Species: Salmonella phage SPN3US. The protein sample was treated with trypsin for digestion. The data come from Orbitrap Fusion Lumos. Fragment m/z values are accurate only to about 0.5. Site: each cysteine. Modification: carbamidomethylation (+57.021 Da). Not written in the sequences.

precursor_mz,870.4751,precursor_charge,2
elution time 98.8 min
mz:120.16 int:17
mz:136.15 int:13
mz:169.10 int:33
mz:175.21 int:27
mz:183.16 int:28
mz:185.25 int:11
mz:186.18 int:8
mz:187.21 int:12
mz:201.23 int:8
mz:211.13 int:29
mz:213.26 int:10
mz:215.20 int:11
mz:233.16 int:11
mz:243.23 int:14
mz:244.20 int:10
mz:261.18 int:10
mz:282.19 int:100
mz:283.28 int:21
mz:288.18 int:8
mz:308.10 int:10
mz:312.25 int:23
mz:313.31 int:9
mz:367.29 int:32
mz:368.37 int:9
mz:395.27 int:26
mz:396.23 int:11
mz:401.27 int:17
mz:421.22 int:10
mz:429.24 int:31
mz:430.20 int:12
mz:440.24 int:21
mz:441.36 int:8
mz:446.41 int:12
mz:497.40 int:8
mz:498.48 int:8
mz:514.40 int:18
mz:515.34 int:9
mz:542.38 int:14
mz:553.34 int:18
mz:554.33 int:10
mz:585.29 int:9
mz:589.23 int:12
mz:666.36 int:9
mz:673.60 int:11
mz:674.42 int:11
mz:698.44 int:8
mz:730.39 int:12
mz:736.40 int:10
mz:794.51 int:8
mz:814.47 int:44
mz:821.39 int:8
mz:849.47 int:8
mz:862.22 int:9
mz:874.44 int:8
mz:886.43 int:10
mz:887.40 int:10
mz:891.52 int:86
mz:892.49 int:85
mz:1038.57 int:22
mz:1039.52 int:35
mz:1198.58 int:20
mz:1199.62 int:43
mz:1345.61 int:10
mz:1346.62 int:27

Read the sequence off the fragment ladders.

With a charge of 2+, the precursor at m/z 870.4751 amounts to 1738.936 Da as a neutral molecule.

y series, reading in from the C-terminus, initial value water plus a proton (19.018):
y1 175.21: +156.19 = R
y2 312.25: +137.04 = H
y3 440.24: +127.99 = K/Q
y4 553.34: +113.10 = L/I
y5 666.36: +113.02 = L/I
y6 794.51: +128.15 = K/Q
y7 891.52: +97.01 = P
y8 1038.57: +147.05 = F
y9 1198.58: +160.01 = C(+57.02)
y10 1345.61: +147.03 = F
The gap from the last y ion to the whole peptide (MH+) is 394.33, which corresponds to an open gap

b series, N-terminal end first, starting from the mass of a proton (1.007):
b2 211.13: +210.12 = perhaps L/I + P (order unknown)
b3 282.19: +71.06 = A
b4 395.27: +113.08 = L/I
b5 542.38: +147.11 = F
b7 849.47: +307.09 = perhaps C(+57.02) + F, or C(+57.02) + M(+15.99) (order unknown)

Combined: [210.12 Da]ALFCFP(K/Q)LL(K/Q)HR. These steps give only the mass of each gap. L is written for L/I.

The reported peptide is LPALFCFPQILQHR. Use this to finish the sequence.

LP weighs 210.137, for the gap of 210.12.
Total: 1738.934 Da calculated, 1738.936 Da from the precursor.

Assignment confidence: 0.99
Interpreted peaks: 175.21 = y1; 312.25 = y2; 440.24 = y3; 553.34 = y4; 666.36 = y5; 794.51 = y6; 891.52 = y7; 446.41 = y7++; 1038.57 = y8; 1198.58 = y9; 1345.61 = y10; 673.60 = y10++; 211.13 = b2; 282.19 = b3; 395.27 = b4; 542.38 = b5; 849.47 = b7; 874.44 = y7-NH3; 183.16 = a2; 367.29 = a4; 514.40 = a5; 821.39 = a7; 120.16 = immonium F; 441.36 = y3 13C